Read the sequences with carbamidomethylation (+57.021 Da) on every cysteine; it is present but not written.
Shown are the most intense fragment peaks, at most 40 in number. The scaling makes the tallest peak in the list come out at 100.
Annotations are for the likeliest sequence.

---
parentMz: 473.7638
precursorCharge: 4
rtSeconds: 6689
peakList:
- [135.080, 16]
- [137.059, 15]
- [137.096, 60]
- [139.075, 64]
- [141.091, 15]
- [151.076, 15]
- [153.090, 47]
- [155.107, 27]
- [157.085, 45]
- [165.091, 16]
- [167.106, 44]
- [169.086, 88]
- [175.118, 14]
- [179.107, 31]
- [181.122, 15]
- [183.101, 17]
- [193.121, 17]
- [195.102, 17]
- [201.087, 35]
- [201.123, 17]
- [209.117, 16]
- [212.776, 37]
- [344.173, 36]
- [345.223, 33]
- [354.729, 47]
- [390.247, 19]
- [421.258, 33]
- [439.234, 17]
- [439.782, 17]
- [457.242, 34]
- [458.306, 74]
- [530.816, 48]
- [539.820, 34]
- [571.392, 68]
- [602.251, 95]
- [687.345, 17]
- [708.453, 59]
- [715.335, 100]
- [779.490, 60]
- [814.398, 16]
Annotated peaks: y1 = 175.118; y3 = 345.223; y4 = 458.306; y5 = 571.392; y6 = 708.453; y6++ = 354.729; y7 = 779.490; y7++ = 390.247; y8++ = 439.782; y10++ = 539.820; b5 = 602.251; b6 = 715.335; b7 = 814.398; y10-H2O++ = 530.816; a6 = 687.345; internal EA = 201.087; internal VAHI = 421.258
Candidate sequences:
* DSQRDLVEAVAHILGIR 99%
Modifications: none
Chemical formula: C81H138N26O26
Precursor mass error: -0.8 ppm
Share of listed intensity explained: 52%
Protein: Fatty acid synthase (FASN, P49327)
Taxon: Homo sapiens
Measured neutral mass: 1891.026 Da
Order not fixed by the main ion series: D1-D5, E8-A9, G15-I16

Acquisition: Taxon: Homo sapiens. Sample details: material: lung tissue; clinical group: lung adenocarcinoma tumor; method: nanoLC-MS/MS, Q Exactive Plus, data-dependent, label-free. enzyme=trypsin. Fragmented using HCD.